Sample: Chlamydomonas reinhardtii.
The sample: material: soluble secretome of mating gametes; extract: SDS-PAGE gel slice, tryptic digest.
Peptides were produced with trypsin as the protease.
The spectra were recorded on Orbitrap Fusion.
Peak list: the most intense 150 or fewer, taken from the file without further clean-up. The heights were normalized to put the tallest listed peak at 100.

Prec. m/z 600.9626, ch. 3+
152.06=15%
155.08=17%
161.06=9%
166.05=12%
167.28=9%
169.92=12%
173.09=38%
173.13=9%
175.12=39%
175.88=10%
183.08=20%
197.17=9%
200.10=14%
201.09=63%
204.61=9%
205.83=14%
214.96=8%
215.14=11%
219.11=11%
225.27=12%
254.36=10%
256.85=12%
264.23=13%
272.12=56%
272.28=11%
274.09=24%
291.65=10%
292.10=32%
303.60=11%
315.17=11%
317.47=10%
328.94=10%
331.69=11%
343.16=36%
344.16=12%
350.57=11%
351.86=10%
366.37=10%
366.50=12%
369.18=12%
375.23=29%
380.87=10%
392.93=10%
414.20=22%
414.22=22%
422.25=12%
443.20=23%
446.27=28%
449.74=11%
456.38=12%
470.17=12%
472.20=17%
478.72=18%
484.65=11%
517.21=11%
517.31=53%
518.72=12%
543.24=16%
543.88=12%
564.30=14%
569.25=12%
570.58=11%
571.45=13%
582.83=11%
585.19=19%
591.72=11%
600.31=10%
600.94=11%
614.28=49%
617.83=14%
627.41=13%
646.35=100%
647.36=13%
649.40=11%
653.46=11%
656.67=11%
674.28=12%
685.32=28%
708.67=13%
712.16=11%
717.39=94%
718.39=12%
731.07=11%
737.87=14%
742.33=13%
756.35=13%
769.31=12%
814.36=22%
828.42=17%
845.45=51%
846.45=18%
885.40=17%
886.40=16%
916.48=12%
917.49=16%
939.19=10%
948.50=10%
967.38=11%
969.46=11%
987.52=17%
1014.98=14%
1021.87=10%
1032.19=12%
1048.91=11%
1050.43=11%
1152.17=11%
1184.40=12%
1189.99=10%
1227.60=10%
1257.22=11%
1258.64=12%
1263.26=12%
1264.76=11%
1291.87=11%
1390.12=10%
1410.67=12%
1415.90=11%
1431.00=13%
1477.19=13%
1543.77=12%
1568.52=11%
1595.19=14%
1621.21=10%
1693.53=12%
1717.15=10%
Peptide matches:
1. AEAAEAAAEAAQAEAASLR: 99%
Elemental formula: C73H121N23O30
Calculated monoisotopic mass: 1799.8650 Da
Error: +0.6 ppm
Explained intensity: 45%
Cleavages seen: 16 of 18
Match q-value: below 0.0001
Protein's organism: Chlamydomonas reinhardtii
Neutral mass: 1799.866 Da
Order not shown by the fragments: A1-E2, S17-L18
Peak identities: 646.35 [y6]; 717.39 [y7]; 201.09 [b2]; 272.12 [b3]; 517.31 [y5]; 845.45 [y8]; 614.28 [b7]; 175.12 [y1]; 173.09 [a2]; 343.16 [b4]; 375.23 [y3]; 685.32 [b8]; 446.27 [y4]; 414.22 [y8-H2O++]; 814.36 [b9]; 183.08 [b2-H2O]; 846.45 [y8 iso1]; 472.20 [b5]; 828.42 [y8-NH3]; 987.52 [y10]; 885.40 [b10]; 886.40 [b10 iso1]; 543.24 [b6]; 200.10 [internal AQ]; 647.36 [y6 iso1]; 718.39 [y7 iso1]; 1258.64 [y13]; 916.48 [y9]; 344.16 [b4 iso1]; 315.17 [y6-NH3++]